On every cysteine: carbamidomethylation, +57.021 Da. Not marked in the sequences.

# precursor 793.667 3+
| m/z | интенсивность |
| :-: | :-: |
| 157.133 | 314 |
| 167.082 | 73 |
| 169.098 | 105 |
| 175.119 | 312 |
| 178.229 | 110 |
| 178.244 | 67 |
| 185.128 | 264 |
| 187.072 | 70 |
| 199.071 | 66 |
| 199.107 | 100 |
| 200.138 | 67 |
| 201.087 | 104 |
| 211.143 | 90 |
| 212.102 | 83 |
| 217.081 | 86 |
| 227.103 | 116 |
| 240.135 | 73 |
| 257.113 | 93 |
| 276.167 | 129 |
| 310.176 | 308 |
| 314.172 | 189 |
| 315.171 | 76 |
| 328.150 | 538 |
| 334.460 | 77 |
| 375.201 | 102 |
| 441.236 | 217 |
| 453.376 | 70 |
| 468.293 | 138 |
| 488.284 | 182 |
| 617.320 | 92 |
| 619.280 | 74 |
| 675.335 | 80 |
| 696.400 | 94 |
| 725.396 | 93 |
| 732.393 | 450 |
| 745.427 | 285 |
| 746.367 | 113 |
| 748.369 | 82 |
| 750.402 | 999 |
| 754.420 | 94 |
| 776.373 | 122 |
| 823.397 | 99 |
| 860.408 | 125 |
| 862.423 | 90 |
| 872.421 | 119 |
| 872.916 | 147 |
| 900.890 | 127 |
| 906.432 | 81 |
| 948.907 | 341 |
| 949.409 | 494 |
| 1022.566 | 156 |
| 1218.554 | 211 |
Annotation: 175.119 = y1+ | 375.201 = y3+ | 488.284 = y4+ | 617.320 = y5+ | 746.367 = y6+ | 860.408 = y7+ | 185.128 = b2+ | 314.172 = b3+ | 948.907 = y17-H3PO4++ | 157.133 = a2+ | 949.409 = y17-H3PO4++ iso1
Shortlist:
- ALEAPPEEDDDVS[+79.9663]ANEELAER (90%)
Formula: C94H148N25O45P | Bond coverage: 8 of 20 | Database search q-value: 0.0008 | Residues the ladder does not order: A1-L2, A4-A14, A19-E20

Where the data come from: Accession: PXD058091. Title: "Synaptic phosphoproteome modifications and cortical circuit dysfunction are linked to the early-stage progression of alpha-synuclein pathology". Source species: Mus musculus. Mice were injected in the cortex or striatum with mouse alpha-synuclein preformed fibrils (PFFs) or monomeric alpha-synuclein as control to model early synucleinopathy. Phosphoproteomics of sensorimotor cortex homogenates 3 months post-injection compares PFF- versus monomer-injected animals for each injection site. Conditions of this sample: strain: C57; material: sensorimotor cortex homogenate; treatment: alpha-synuclein preformed fibrils; time: 3 months post-injection; extract: phosphopeptide enrichment (PolyMAC). Proteins were proteolysed with trypsin. The instrument was Orbitrap Fusion Lumos, and the fragmentation method was HCD.